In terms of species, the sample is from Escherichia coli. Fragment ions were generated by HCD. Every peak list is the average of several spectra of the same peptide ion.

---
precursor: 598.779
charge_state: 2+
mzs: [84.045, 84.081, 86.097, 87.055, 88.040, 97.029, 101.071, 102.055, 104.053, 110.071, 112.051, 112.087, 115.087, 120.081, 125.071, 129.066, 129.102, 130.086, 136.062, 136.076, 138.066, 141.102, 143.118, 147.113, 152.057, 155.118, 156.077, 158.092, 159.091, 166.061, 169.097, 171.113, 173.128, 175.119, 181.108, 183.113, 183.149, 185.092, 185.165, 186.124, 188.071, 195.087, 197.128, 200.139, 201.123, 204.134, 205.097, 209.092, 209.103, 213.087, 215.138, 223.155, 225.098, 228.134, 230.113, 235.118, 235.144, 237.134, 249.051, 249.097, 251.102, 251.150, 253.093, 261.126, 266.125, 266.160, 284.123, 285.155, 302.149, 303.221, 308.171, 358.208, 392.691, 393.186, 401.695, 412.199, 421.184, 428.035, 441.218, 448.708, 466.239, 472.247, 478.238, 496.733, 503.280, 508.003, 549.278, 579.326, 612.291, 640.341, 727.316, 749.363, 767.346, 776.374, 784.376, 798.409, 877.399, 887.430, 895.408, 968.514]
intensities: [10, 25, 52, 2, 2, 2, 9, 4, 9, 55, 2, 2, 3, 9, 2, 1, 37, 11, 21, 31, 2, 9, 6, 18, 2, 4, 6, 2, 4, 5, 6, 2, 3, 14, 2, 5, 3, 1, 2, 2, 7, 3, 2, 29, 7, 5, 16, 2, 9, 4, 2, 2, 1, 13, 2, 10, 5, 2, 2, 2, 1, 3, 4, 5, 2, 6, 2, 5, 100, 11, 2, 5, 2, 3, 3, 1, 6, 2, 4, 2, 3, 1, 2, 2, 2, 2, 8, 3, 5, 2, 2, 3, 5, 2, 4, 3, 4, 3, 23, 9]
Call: APDHKSMQPW (prob. 0.99)
PTMs: none
Formula: C53H77N15O15S
Explained intensity: 40%
Cleavages seen: 7 of 9
Protein: Putative NAD(P)H nitroreductase YdjA (ydjA, P0ACY1)
Position in protein: 36-45
Taxon: Escherichia coli
Residues the ladder does not order: A1-P2, S6-M7
Marked peaks:
205.097	y1 +W
302.149	y2 +P
776.374	y6
169.097	b2 +AP
284.123	b3 +D
421.184	b4 +H
549.278	b5 +K
767.346	b7 +SM
895.408	b8 +Q
496.733	b9^2 +P
412.199	y3-H2O
448.708	y7-NH3^2
877.399	b8-H2O
141.102	a2
393.186	a4
478.238	internal PDHK
84.045	imm Q-NH3
84.081	imm K-NH3
88.040	imm D
101.071	imm Q
104.053	imm M
110.071	imm H
159.091	imm W